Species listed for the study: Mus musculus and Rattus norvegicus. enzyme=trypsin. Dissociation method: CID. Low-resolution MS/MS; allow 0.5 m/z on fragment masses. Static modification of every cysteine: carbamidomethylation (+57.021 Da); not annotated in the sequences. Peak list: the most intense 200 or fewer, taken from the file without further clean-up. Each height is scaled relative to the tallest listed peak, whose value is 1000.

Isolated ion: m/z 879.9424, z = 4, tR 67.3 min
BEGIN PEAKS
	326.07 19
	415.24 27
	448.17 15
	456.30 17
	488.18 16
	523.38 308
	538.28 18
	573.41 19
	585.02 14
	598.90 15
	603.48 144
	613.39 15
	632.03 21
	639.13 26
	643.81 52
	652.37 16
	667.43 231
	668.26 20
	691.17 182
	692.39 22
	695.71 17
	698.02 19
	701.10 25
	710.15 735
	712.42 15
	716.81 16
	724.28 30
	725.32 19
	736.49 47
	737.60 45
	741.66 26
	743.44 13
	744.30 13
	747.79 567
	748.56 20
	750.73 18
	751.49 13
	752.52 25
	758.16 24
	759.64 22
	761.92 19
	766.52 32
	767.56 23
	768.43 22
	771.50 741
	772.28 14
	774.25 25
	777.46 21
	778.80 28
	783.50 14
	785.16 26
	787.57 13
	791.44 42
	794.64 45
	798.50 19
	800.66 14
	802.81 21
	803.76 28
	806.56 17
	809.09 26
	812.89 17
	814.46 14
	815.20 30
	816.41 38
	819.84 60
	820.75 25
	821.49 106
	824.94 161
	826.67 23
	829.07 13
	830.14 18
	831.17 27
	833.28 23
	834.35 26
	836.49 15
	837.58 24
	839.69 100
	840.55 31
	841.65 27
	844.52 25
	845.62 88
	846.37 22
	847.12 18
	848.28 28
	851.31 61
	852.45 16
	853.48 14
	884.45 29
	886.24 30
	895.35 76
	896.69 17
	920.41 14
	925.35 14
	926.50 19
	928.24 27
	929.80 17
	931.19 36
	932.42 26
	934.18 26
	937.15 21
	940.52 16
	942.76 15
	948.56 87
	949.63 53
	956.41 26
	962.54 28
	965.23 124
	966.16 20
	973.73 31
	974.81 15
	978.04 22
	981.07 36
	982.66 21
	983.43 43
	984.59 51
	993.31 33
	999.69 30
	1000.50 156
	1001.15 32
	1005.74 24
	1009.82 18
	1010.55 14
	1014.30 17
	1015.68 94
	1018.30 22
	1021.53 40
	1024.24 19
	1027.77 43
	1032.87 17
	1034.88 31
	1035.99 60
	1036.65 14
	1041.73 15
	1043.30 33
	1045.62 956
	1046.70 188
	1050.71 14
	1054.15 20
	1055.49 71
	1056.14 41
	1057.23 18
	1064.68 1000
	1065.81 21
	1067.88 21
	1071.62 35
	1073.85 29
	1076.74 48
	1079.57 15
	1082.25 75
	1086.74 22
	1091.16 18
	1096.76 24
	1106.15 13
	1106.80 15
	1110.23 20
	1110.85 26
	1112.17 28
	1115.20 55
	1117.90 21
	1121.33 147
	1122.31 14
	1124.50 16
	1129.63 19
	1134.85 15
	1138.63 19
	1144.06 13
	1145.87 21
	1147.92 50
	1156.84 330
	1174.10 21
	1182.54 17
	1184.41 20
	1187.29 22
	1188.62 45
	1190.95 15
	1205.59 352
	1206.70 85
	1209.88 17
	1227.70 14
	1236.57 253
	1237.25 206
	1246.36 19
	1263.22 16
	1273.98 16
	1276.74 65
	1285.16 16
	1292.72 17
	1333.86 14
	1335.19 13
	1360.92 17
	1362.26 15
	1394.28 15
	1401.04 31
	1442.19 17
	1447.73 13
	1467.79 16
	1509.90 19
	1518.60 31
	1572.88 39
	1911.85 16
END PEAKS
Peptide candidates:
  GASAAGPGPTPRPPPCAFPAAAAGLACPPDYSLVVR (90%)
Modified residues: only the fixed ones; Mass error: -1.1 ppm; Intensity explained: 38%; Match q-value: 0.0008; Precursor neutral mass: 3515.740 Da; Order taken from the database: G1-G6, P7-F18, P19-A21, A23-G24, P29-L33, V34-R36
Peak identities:
415.24  b6
523.38  y9^2
603.48  y10^2
845.62  b18^2
948.56  y8
949.63  y8 13C
965.23  b21^2
1000.50  b22^2
1045.62  y9
1046.70  y9 13C
1064.68  b24^2
1121.33  b25^2
1156.84  b26^2
1205.59  y10
1206.70  y10 13C
1236.57  b27^2
1276.74  y11
1572.88  b33^2